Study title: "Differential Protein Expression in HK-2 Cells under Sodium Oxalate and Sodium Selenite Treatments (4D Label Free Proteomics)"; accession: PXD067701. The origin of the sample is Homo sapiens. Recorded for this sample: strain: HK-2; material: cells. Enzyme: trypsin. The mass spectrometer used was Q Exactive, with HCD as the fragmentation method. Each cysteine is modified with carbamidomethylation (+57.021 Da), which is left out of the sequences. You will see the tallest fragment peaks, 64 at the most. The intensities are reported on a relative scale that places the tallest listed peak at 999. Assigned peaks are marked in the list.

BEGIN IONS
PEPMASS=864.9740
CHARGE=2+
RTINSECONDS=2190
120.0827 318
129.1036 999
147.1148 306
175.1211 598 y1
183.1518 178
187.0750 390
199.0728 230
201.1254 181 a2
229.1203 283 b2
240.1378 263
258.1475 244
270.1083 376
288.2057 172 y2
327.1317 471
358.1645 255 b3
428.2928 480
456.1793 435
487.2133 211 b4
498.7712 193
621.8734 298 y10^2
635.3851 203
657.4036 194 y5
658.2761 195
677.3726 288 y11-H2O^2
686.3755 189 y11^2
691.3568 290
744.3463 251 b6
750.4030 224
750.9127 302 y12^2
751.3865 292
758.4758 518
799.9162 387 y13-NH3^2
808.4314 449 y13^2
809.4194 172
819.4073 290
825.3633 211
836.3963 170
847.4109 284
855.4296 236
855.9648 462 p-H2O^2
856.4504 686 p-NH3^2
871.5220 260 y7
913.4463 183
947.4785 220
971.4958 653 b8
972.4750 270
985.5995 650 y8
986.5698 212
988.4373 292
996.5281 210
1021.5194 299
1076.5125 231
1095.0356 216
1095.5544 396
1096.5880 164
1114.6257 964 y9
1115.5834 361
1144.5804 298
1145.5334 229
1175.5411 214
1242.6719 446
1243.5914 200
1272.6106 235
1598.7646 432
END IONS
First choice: LDEEKENLTQQLLR
Match confidence: 0.99
PTMs: none
Calculated mass: 1727.9054 Da
Cleavages seen: 11 of 13
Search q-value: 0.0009
From protein: Pleckstrin homology-like domain family B member 2 (PHLDB2, Q86SQ0)
Residues: 736-749
Taxon: Homo sapiens
Neutral mass: 1727.933 Da
Residues the ladder does not order: Q10-L12